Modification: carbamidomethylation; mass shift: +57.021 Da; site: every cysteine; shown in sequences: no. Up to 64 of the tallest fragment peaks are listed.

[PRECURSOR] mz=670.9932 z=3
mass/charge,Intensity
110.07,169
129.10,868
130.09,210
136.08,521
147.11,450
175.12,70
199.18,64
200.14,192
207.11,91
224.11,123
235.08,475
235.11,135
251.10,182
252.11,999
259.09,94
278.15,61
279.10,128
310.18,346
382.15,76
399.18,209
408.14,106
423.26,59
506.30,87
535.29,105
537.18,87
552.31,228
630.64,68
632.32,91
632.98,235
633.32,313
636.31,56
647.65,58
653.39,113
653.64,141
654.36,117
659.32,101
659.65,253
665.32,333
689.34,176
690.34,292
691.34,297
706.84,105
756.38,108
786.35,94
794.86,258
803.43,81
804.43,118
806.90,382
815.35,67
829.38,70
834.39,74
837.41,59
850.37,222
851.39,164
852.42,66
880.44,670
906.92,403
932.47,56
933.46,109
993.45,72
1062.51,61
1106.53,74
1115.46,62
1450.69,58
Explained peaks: 252.11 b2 | 129.10 y1-H2O | 880.44 y14^2 | 136.08 immonium Y | 235.08 b2-NH3 | 147.11 y1 | 806.90 y13^2 | 310.18 y2 | 665.32 p-NH3^3 | 633.32 y15^3 isotope | 794.86 b13^2 | 632.98 y15^3 | 130.09 y1-NH3 | 399.18 b3 | 110.07 immonium H | 224.11 a2 | 756.38 y12^2 | 706.84 y11^2 | 786.35 b13-NH3^2 | 382.15 b3-NH3 | 423.26 y3
Candidate: NHFTVAQNERFDEIYK (0.90)
Elemental formula: C90H131N25O28; Matched intensity: 57%; Cleavages seen: 8 of 15; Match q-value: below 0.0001; Source protein: Sulfotransferase 1C2 (Sult1c2, Q9D939); Residues: 267-282; Organism: Mus musculus; Order not fixed by the main ion series: A6-E13
Further peaks fit a co-eluting peptide: DYEEIGPSICR [z=2] - 175.12 y1 | 279.10 b2 | 408.14 b3 | 537.18 b4 | 632.32 y5 | 689.34 y6

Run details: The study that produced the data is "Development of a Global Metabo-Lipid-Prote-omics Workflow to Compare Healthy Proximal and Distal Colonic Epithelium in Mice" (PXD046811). Source organism: Mus musculus. Conditions of this sample: genotype: wild type; health: healthy. Cleaved with trypsin. The mass spectrometer used was Q Exactive HF-X, with HCD as the fragmentation method.